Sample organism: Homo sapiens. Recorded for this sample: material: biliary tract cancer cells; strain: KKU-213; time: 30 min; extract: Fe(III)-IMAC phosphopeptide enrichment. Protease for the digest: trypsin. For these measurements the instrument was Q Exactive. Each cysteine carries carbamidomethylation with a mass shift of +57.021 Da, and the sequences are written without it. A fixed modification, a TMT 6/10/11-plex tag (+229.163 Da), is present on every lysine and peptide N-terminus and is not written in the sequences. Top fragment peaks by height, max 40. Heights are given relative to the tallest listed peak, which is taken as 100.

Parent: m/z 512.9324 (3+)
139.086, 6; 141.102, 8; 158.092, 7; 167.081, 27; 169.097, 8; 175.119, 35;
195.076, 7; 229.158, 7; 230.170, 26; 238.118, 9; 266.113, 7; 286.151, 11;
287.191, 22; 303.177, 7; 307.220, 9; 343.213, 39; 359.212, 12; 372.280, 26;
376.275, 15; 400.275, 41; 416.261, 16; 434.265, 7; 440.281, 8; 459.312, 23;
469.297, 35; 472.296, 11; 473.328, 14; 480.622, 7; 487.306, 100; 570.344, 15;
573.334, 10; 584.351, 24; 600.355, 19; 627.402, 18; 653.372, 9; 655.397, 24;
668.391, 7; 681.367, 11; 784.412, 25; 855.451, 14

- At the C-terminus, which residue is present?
  Arginine, written R.

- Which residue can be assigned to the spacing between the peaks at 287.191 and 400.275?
  The separation is 113.084, consistent with leucine or isoleucine (L/I) at residue mass 113.084.

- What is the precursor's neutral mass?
  First m/z − 1.00728, then × 3: 1535.775 Da.

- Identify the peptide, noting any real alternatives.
  GLSPAMS(+79.97)PALQR [probable]; alternatively GLSPAMS(+79.97)APLQR [unlikely]
The peaks leave doubt about the order of one residue pair.

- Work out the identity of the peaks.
  175.12 (y1+), 303.18 (y2+), 416.26 (y3+), 287.19 (b1+), 400.28 (b2+), 487.31 (b3+), 655.40 (b5+), 158.09 (y1-NH3+), 286.15 (y2-NH3+), 653.37 (y6-H3PO4+), 784.41 (y7-H3PO4+), 469.30 (b3-H2O+), 855.45 (b7-H3PO4+), 372.28 (a2+), 459.31 (a3+), 627.40 (a5+), 141.10 (PA-CO internal), 169.10 (PA internal), 230.17 (cleaved tag)

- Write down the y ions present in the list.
  y1, y2 and y3.

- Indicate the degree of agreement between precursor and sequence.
  The m/z calculates to 512.9317, so the error is +1.3 ppm.